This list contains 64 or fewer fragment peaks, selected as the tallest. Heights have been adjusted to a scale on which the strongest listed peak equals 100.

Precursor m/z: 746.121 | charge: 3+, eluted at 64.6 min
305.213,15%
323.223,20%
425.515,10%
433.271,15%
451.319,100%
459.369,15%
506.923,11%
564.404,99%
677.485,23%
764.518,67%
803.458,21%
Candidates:
1. [+304.2071]-QQLERDSVVLSLLK[+304.2071] (prob. 90%)
Modifications: a TMTpro tag on the N-terminus and a TMTpro tag on K14
Chemical formula: C87[13C]14H176N22[15N]4O29
Share of listed intensity explained: 86%
Backbone bonds with an ion: 6 of 13
Protein: Centromere/kinetochore protein zw10 homolog (ZW10, O43264)
Position in protein: 97-110
Protein's organism: Homo sapiens
Annotated peaks:
451.319: y1+
564.404: y2+
764.518: y4+
677.485: y3+
803.458: b4+
433.271: b1+
305.213: whole tag

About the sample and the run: Sample organism: Homo sapiens. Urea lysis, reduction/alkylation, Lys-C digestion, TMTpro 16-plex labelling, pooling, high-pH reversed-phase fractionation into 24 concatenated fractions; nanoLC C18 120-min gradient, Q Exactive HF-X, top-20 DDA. Sample conditions: run type: fraction series; extract: whole proteome (no phospho-enrichment); tmt channels: vehicle (DMSO) or ALK inhibitor (AL1), monoculture or coculture with fibroblasts, 4 replicates each; fraction: 20.